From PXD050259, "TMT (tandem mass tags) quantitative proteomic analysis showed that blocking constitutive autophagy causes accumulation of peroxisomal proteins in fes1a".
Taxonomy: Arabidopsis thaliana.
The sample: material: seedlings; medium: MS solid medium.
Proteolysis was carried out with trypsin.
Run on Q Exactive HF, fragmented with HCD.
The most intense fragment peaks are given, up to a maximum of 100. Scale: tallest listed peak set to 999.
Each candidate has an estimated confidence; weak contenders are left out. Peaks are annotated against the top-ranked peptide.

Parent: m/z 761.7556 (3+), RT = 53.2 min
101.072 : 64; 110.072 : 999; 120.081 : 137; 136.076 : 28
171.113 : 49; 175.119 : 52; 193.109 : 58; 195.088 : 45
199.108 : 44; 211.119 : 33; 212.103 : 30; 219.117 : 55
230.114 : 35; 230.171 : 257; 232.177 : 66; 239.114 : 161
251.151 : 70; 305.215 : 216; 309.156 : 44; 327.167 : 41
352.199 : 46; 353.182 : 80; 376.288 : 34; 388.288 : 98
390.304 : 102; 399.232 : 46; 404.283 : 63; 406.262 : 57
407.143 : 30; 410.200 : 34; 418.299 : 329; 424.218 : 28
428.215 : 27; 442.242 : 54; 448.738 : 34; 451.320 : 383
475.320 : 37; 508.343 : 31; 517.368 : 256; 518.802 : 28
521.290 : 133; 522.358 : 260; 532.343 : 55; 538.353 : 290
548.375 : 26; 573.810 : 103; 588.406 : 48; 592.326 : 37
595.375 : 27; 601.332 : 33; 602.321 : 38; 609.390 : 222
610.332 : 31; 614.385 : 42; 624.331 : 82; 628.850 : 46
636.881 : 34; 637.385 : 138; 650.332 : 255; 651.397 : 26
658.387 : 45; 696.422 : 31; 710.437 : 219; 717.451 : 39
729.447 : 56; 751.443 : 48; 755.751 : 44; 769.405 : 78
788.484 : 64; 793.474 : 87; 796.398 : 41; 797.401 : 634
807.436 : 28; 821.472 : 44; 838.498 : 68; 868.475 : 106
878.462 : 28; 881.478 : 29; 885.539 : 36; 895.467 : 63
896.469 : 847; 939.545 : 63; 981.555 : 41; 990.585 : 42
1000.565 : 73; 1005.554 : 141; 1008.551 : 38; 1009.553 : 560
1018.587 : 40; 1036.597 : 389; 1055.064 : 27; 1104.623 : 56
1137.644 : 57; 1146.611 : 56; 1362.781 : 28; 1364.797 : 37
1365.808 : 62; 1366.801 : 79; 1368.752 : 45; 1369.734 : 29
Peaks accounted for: 451.32 is y1, 538.35 is y2, 609.39 is y3, 710.44 is y4, 838.50 is y5, 939.55 is y6, 1036.60 is y7, 518.80 is y7++, 1137.64 is y8, 406.26 is b1, 521.29 is b2, 650.33 is b3, 797.40 is b4, 896.47 is b5, 1009.55 is b6, 1146.61 is b7, 573.81 is b7++, 624.33 is b8++, 821.47 is y5-NH3, 1018.59 is y7-H2O, 628.85 is y9-H2O++, 878.46 is b5-H2O, 769.41 is a4, 868.48 is a5, 981.56 is a6, 755.75 is parent-H2O+++, 171.11 is int. TP-CO, 199.11 is int. TP, 211.12 is int. HT-CO, 212.10 is int. TQ-H2O, 230.11 is int. TQ, 239.11 is int. HT, 251.15 is int. IH, 309.16 is int. PTQ-H2O, 327.17 is int. PTQ, 352.20 is int. IHT, 428.22 is int. TPTQ, 101.07 is immonium Q, 110.07 is immonium H, 120.08 is immonium F, 305.22 is tag ion
Candidate sequences: {"[TMTpro]-TDEFVIHTPTQTASK[TMTpro]": "99%"}
Modifications: a TMTpro tag on the N-terminus and a TMTpro tag on K15; Molecular formula: C89[13C]14H165N21[15N]4O32; Theoretical neutral mass: 2282.2404 Da; Backbone bonds with an ion: 14 of 14; Observed mass: 2282.245 Da